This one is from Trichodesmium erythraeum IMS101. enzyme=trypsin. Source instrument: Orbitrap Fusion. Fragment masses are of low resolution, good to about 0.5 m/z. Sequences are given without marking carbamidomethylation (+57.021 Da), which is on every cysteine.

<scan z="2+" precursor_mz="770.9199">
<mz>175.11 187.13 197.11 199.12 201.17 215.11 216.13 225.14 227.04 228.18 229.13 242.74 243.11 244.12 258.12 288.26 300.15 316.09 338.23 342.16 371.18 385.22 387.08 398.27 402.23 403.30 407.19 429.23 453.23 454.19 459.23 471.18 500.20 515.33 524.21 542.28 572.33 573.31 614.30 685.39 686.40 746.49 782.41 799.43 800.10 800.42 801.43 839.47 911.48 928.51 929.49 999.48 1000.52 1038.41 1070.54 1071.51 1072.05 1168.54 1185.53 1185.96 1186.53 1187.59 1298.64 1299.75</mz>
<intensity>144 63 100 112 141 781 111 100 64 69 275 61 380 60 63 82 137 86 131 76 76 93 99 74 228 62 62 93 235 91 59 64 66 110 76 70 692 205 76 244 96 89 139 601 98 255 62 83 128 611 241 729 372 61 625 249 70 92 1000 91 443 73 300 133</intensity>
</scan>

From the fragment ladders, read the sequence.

Taking the precursor at m/z 770.9199 with its charge of 2+, we get a neutral mass of 1539.825 Da.

y series, reading in from the C-terminus, initial value water plus a proton (19.018):
y1 175.11: +156.09 = R
y2 288.26: +113.15 = L/I
y3 402.23: +113.97 = N
y4 515.33: +113.10 = L/I
y5 572.33: +57.00 = G
y6 685.39: +113.06 = L/I
y7 799.43: +114.04 = N
y8 928.51: +129.08 = E
y9 999.48: +70.97 = A
y10 1070.54: +71.06 = A
y11 1185.53: +114.99 = D
y12 1298.64: +113.11 = L/I
From: last y ion; to: whole peptide (MH+); difference: 242.19 = a mass that would fit E + L/I, or K/Q + N

From the N-terminus, the b series, with one proton (1.007) as its origin:
b2 243.11: +242.10 = a mass that would fit E + L/I, or K/Q + N
b4 471.18: +228.07 = a mass that would fit D + L/I, or E + V, or M + P, or N + N
b5 542.28: +71.10 = A

Result: {242.10}LDAAENLGLNLR, incomplete where a mass is shown. Leu and Ile weigh the same, so both are written L.

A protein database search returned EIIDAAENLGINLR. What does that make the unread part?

242.10 = EI (calculated 242.127)
The peptide's calculated mass is 1539.826 Da.

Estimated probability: 99%
Identified fragments: 175.11 = y1; 215.11 = a2; 225.14 = b2-H2O; 243.11 = b2; 288.26 = y2; 338.23 = b3-H2O; 385.22 = y3-NH3; 402.23 = y3; 403.30 = y3 iso1; 453.23 = b4-H2O; 454.19 = b4-H2O iso1; 471.18 = b4; 500.20 = y9 2+; 515.33 = y4; 524.21 = b5-H2O; 542.28 = b5; 572.33 = y5; 573.31 = y5 iso1; 685.39 = y6; 686.40 = y6 iso1; 782.41 = y7-NH3; 799.43 = y7; 911.48 = y8-NH3; 928.51 = y8; 929.49 = y8 iso1; 999.48 = y9; 1000.52 = y9 iso1; 1070.54 = y10; 1071.51 = y10 iso1; 1168.54 = y11-NH3; 1185.53 = y11; 1298.64 = y12; 1299.75 = y12 iso1